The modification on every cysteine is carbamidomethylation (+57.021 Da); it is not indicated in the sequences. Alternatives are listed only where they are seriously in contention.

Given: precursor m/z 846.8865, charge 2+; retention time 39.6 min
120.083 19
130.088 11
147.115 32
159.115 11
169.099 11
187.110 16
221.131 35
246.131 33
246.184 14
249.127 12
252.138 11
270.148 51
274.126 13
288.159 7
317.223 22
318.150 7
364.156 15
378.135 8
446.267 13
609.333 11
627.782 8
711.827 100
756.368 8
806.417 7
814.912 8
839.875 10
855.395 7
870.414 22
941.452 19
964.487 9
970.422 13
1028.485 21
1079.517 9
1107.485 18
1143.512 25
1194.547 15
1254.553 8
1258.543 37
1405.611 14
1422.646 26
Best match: VSTFDDSANM[Oxidation]YEAVK [near certain, 99%]
Formula: C72H109N17O28S | Calculated monoisotopic mass: 1691.7349 Da | Precursor error: +13.9 ppm | Explained intensity: 65% | Bonds covered: 13 of 14 | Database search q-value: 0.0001 | Protein match: Amino acid ABC transporter substrate-binding protein/permease (RAK27_02840, A0AAW9K1D5) | Position in protein: 168-182 | Order not shown by the fragments: V1-S2
Annotated peaks:
* 270.148 = b3-H2O
* 1258.543 = y11
* 221.131 = int. TF-CO
* 147.115 = y1
* 1143.512 = y10
* 317.223 = y3
* 870.414 = y7
* 1028.485 = y9
* 120.083 = imm(F)
* 941.452 = y8
* 187.110 = b2
* 364.156 = int. TFD
* 1194.547 = y11-CH4SO
* 1405.611 = y12
* 246.184 = y2
* 446.267 = y4
* 249.127 = int. TF
* 609.333 = y5
* 130.088 = y1-NH3
* 169.099 = b2-H2O
* 159.115 = a2
* 964.487 = y9-CH4SO
* 1079.517 = y10-CH4SO
* 378.135 = int. FDD
* 756.368 = y6
* 806.417 = y7-CH4SO
* 288.159 = b3

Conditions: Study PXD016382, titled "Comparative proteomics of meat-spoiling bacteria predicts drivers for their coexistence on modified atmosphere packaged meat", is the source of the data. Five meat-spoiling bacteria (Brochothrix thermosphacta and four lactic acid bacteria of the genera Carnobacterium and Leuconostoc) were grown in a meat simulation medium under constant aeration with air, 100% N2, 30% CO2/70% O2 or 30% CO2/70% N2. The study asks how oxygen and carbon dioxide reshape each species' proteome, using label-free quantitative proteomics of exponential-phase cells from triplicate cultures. Experimental condition: material: bacterial cells; medium: meat simulation medium; time: exponential growth phase. The digestion used trypsin. The mass spectrometer used was Q Exactive HF-X, with HCD as the fragmentation method.